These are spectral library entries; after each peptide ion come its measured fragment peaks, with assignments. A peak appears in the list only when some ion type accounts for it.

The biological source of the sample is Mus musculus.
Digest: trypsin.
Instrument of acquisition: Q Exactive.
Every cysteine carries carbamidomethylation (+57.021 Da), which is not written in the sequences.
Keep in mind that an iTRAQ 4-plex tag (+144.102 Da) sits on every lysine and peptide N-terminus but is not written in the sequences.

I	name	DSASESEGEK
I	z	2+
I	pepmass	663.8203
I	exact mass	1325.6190
m/z (Th)   Height     assignment
145.11     21         tag ion
260.14     49         b1
291.21     100        y1
347.17     14         b2
390.21     25         a3
400.19     16         b3-18
402.25     17         y2-18
418.21     27         b3
420.26     17         y2
477.24     19         a4
477.28     86         y3
487.23     19         b4-18
505.24     17         b4
606.33     17         y4
634.28     28         b5
654.81     35         p-18^2
693.35     51         y5
721.31     20         b6
822.40     30         y6
909.43     54         y7
1036.43    26         b9
1067.50    51         y9
ID confidence: probable, 90%

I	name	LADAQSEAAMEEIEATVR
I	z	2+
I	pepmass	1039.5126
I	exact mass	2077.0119
m/z (Th)   Height     assignment
145.11     31         tag ion
158.09     6          y1-17
175.12     39         y1
230.20     8          a1
257.16     4          y2-17
258.19     23         b1
261.09     5          int ME
274.19     6          y2
329.23     13         b2
359.16     3          int SEAA
372.18     4          int EEI
375.23     4          y3
390.13     5          int MEE
444.26     100        b3
446.27     25         y4
461.17     6          int AMEE
487.30     4          a4
515.29     29         b4
575.31     5          y5
615.35     6          a5
643.35     19         b5
688.40     15         y6
712.38     5          b6-18
730.39     3          b6
817.44     15         y7
841.41     7          b7-18
859.43     10         b7
930.46     12         b8
946.48     8          y8
1001.50    5          b9
1077.53    11         y9
1148.55    12         y10
1219.60    18         y11
1348.65    10         y12
1435.67    14         y13
1546.72    4          y14-17
1563.73    5          y14
1564.73    6          y14 13C
1634.77    13         y15
ID confidence: confident, 99%